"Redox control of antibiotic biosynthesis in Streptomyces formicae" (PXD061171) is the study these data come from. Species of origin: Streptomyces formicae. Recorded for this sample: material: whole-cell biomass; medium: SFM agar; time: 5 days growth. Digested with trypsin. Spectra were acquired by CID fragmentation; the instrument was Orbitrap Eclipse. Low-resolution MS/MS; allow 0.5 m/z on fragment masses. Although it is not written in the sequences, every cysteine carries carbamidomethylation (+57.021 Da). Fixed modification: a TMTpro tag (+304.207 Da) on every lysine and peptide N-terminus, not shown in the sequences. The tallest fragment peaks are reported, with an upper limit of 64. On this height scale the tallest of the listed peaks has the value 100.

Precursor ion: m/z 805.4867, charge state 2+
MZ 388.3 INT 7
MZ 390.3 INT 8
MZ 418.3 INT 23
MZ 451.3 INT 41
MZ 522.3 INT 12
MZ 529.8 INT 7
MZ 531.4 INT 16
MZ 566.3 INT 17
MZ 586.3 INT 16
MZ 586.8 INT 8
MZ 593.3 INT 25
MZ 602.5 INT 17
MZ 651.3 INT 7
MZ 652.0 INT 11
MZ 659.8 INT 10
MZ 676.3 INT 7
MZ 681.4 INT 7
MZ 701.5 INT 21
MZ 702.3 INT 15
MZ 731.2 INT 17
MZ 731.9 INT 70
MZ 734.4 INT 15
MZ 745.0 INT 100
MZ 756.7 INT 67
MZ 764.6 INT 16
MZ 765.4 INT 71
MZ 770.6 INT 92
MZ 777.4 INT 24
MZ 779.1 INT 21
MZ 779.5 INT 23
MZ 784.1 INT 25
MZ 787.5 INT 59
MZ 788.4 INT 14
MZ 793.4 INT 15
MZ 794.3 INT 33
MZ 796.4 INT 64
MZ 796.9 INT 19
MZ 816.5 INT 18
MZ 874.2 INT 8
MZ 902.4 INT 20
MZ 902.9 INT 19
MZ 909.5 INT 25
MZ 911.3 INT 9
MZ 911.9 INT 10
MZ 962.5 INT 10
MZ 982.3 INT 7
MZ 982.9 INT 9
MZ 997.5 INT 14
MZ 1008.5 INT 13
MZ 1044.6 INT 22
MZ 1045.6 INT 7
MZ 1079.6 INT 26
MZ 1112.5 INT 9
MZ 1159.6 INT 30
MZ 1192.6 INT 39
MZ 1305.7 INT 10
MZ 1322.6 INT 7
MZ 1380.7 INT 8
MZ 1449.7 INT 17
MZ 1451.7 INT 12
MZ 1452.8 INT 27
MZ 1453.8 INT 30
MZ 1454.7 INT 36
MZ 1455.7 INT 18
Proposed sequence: IIAVDIDDK
Confidence: almost certain
Monoisotopic mass: 1608.9584 Da
Precursor mass error: +0.3 ppm
Explained intensity: 31%
Bond coverage: 8 of 8
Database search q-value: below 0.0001
Protein: Formaldehyde dehydrogenase MscR, NAD/mycothiol-dependent / S-nitrosomycothiol reductase MscR (KY5_7790, A0A291QMM6)
Organism: Streptomyces formicae
Neutral mass: 1608.959 Da
Order not shown by the fragments: none
Peak labels: 451.3 y1; 566.3 y2; 681.4 y3; 794.3 y4; 909.5 y5; 1008.5 y6; 1079.6 y7; 1192.6 y8; 418.3 b1; 531.4 b2; 602.5 b3; 701.5 b4; 816.5 b5; 1044.6 b7; 1159.6 b8; 777.4 y4-NH3; 390.3 a1; 796.4 p-H2O²⁺; 1045.6 b7 isotope